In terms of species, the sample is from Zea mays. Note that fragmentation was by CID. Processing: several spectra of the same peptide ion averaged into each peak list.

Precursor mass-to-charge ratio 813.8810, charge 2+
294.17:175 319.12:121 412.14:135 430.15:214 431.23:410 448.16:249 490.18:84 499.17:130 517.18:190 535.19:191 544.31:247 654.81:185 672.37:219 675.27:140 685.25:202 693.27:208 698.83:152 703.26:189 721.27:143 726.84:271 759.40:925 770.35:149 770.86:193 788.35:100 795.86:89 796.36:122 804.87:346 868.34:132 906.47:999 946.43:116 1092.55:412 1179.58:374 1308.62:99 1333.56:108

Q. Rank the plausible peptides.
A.
  SSGSESWFSQLHFK, 0.99

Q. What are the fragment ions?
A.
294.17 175 y2
319.12 121 b4
412.14 135 ?
430.15 214 b5-H2O
431.23 410 y3
448.16 249 b5
490.18 84 int SESW
499.17 130 ?
517.18 190 b6-H2O
535.19 191 b6
544.31 247 y4
654.81 185 y10^2+
672.37 219 y5
675.27 140 ?
685.25 202 ?
693.27 208 a7
698.83 152 ?
703.26 189 b7-H2O
721.27 143 b7
726.84 271 y12^2+
759.40 925 y6
770.35 149 y13^2+
770.86 193 y13^2+ isotope
788.35 100 ?
795.86 89 ?
796.36 122 ?
804.87 346 p-H2O^2+
868.34 132 b8
906.47 999 y7
946.43 116 ?
1092.55 412 y8
1179.58 374 y9
1308.62 99 y10
1333.56 108 b12

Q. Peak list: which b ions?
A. b4, b5, b6, b7, b8 and b12.

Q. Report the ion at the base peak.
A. The ion at m/z 906.47 is y7, corresponding to the last 7 residues (FSQLHFK), charge 1+.

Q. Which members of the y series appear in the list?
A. y2, y3, y4, y5, y6, y7, y8, y9, y10, y12 and y13.